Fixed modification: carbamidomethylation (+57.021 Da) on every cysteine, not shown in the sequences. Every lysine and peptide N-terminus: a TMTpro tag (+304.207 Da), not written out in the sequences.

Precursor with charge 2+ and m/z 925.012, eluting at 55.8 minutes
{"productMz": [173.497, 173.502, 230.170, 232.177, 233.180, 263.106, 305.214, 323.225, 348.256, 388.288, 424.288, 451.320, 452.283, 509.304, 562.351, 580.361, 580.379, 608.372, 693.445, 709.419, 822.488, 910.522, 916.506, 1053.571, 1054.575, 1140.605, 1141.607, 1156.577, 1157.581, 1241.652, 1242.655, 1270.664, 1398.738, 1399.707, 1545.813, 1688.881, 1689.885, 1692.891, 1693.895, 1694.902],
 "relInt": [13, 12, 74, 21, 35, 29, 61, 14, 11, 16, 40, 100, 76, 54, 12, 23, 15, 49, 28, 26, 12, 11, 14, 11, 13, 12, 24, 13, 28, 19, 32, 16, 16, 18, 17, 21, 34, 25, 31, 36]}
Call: FGVTSGSSELEK
Confidence in the match: 99%
Molecular formula: C69[13C]14H135N15[15N]4O27 | Calculated monoisotopic mass: 1848.0126 Da | Share of listed intensity explained: 52% | Backbone bonds with an ion: 9 of 11 | Organism: Rattus norvegicus | Observed mass: 1848.009 Da | Order taken from the database: G6-S8
What each peak is:
y(1): 451.320
b(1): 452.283
intact tag: 305.214
b(2): 509.304
b(3): 608.372
a(1): 424.288
y(3): 693.445
b(4): 709.419
y(2): 580.361
y(9): 1241.652
a(3): 580.379
p-NH3++: 916.506
y(7) M+1: 1054.575
b(9): 1156.577
y(8): 1140.605
y(2)-H2O: 562.351
y(4): 822.488
y(7): 1053.571

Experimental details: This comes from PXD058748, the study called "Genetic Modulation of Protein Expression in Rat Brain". Sample origin: Rattus norvegicus. Sample conditions: material: whole brain. Proteolysis: trypsin. Instrument used: Orbitrap Fusion. Fragmentation used: HCD.